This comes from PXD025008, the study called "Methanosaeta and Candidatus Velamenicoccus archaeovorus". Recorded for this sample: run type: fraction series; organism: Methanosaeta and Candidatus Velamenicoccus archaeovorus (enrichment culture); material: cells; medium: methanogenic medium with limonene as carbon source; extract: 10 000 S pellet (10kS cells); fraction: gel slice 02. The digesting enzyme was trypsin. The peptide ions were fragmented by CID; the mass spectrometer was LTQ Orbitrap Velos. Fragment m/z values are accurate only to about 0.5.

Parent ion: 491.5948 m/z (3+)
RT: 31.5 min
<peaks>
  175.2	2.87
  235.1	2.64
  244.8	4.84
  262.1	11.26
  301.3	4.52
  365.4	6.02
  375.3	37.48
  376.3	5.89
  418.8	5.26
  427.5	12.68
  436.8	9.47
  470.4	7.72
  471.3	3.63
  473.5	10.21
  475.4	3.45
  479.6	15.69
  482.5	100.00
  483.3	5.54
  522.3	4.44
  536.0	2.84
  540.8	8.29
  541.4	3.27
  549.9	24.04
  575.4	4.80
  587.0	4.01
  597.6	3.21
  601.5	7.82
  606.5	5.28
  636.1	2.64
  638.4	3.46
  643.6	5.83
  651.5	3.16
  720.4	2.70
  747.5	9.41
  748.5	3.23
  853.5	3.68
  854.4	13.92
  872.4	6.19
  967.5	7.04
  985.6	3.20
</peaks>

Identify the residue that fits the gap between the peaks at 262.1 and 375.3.
Observed 113.2, residue mass 113.1, matched to leucine or isoleucine (L/I).

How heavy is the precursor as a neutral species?
Neutral mass = 3 × (m/z − 1.00728) = 1471.763 Da.

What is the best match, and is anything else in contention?
  EGRPSESEILISR (near certain)

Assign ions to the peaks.
175.2 [y1]; 244.8 [y4(2+)]; 262.1 [y2]; 301.3 [y5(2+)]; 375.3 [y3]; 376.3 [y3 13C]; 436.8 [b8(2+)]; 470.4 [y4-18]; 473.5 [y8(2+)]; 540.8 [b10-18(2+)]; 549.9 [b10(2+)]; 601.5 [y5]; 606.5 [b11(2+)]; 638.4 [b6-18]; 854.4 [b8-18]; 872.4 [b8]; 967.5 [b9-18]; 985.6 [b9]